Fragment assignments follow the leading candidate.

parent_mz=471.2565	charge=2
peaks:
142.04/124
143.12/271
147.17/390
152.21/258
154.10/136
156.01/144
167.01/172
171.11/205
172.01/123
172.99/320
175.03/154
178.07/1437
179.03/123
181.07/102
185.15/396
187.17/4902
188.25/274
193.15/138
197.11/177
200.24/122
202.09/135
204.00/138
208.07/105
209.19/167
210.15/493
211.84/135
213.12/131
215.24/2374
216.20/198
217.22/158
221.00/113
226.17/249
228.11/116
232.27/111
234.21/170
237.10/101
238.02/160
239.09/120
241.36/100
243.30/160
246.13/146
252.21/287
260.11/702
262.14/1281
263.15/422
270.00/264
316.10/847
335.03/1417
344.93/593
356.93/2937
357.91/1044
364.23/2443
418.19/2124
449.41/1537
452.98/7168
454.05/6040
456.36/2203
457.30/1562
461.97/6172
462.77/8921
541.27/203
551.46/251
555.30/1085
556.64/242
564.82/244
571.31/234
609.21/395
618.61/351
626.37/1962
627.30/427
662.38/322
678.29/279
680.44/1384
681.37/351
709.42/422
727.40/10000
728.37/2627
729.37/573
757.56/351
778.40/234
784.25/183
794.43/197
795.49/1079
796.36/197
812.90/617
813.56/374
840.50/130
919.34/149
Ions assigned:
147.17	y1 +K
262.14	y2 +D
456.36	y3 +H(+57.02)
555.30	y4 +V
626.37	y5 +A
727.40	y6 +T
364.23	y6(2+)
215.24	b2 +TL
316.10	b3 +T
680.44	b6 +AVH(+57.02)
795.49	b7 +D
709.42	y6-H2O
662.38	b6-H2O
187.17	a2
461.97	precursor-H2O(2+)
627.30	y5 isotope
681.37	b6 isotope
728.37	y6 isotope
796.36	b7 isotope
Top candidate: TLTAVH(+57.02)DK
Assignment confidence: 0.90
Monoisotopic mass: 940.4978 Da
Precursor error: +0.7 ppm
Intensity explained: 46%
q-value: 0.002

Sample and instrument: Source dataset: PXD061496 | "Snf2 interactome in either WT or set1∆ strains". The sample comes from Saccharomyces cerevisiae. The study asks whether the histone H3K4 methyltransferase complex SET1C/COMPASS interacts with and methylates the SWI/SNF remodeler subunit Snf2 in vivo. GFP-tagged Snf2 was affinity-purified with GFP nanobodies from wild-type and set1 deletion yeast strains (three biological replicates each, plus untagged controls), and co-purifying proteins and modifications were identified by LC-MS/MS. Sample details: material: Snf2-GFP affinity purification; extract: GFP nanobody pull-down, in-gel trypsin digest. The enzyme used for digestion was trypsin. Measured on Orbitrap Fusion. Low-resolution MS/MS; allow 0.5 m/z on fragment masses.